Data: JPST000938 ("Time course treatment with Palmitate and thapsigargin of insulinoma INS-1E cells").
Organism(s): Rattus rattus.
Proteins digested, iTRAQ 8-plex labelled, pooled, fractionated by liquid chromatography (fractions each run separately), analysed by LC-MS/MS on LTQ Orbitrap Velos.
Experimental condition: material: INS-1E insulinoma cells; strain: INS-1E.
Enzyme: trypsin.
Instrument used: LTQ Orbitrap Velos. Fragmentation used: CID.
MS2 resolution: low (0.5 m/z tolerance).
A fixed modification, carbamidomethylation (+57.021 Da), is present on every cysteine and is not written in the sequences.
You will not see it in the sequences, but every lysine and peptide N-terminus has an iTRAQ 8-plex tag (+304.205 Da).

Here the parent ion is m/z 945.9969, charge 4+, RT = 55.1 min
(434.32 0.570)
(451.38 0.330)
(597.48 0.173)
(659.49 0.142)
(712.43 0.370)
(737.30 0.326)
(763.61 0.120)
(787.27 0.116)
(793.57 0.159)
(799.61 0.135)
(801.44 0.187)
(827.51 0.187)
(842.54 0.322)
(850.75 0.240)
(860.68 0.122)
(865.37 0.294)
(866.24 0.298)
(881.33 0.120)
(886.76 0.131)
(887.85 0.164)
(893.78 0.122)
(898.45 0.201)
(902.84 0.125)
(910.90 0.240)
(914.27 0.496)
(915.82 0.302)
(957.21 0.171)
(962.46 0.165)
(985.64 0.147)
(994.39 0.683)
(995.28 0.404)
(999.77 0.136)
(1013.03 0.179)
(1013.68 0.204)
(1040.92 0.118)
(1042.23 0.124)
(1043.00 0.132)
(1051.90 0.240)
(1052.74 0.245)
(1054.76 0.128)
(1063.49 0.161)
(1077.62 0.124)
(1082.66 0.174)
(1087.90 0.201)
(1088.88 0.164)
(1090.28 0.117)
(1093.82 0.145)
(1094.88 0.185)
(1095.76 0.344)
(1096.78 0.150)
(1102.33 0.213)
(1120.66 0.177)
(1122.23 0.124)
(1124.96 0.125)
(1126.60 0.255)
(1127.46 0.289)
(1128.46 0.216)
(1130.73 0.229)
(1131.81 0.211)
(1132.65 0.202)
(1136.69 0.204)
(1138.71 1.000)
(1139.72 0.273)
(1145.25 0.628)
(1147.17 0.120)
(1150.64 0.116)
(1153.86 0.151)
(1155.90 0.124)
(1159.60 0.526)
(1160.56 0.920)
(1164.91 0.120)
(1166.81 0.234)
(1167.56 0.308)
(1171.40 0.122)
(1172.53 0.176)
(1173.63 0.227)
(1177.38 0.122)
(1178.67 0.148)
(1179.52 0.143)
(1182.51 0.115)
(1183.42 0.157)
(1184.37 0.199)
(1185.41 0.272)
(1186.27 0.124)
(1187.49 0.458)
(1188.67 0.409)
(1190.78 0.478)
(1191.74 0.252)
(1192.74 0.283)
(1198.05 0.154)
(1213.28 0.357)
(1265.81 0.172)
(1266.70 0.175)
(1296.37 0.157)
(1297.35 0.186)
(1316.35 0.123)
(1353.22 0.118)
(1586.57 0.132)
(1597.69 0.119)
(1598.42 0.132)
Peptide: EYGM[Oxidation]IYLGKDTNGENIAESLVAEGLASRR
ID confidence: very likely, 90%
Also possible: none
Modifications: oxidation on M4; Molecular formula: C149[13C]14H266N44[15N]2O54S; Calculated mass: 3779.9614 Da; Mass error: -0.8 ppm; Bond coverage: 11 of 28; Order not fixed by the main ion series: G3-M4, G8-K9, D10-N12, G13-E14, I16-E23, G24-R29
Assignments: 994.39 (y19^2 or y25^3), 434.32 (b1), 914.27 (b5), 1190.78 (b7), 1191.74 (b7 iso1), 1051.90 (y20^2), 801.44 (b4), 597.48 (b2), 793.57 (y15^2), 1296.37 (y22^2), 659.49 (y6), 886.76 (y17^2), 1077.62 (b6), 1155.90 (b15^2)